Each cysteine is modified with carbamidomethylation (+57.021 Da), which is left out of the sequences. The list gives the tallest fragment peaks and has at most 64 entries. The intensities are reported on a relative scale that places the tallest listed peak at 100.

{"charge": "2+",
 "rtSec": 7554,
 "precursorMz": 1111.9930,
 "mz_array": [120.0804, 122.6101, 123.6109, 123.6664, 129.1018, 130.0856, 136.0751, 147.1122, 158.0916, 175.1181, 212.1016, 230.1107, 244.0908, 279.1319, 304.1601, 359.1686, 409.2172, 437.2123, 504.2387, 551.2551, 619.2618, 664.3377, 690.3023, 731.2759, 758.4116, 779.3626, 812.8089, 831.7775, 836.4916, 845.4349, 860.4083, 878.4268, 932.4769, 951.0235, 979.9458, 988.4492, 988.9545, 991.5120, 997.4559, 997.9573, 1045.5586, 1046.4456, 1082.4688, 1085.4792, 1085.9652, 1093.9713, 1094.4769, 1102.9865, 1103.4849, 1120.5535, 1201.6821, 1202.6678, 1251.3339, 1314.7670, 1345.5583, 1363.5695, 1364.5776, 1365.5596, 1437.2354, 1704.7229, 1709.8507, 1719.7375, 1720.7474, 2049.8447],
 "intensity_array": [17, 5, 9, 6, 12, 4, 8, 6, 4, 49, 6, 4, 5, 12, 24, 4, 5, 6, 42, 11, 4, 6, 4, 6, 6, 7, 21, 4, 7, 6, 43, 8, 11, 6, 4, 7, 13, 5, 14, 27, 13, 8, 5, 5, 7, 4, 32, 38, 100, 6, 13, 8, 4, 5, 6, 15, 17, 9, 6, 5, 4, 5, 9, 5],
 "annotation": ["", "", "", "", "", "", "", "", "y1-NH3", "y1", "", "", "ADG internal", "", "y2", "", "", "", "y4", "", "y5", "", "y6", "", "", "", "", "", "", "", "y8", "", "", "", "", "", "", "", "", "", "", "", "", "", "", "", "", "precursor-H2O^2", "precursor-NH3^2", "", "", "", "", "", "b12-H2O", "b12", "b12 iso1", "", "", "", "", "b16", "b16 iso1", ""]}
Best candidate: NDLQLQVQAEADGLADAEER + a calcium ion in place of two protons (+37.947 Da) (site open)
How sure: outside chance

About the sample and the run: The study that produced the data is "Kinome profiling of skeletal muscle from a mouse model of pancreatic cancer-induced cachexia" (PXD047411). The sample was taken from Mus musculus. Protease: trypsin. Mass spectrometer Q Exactive HF, fragmentation HCD.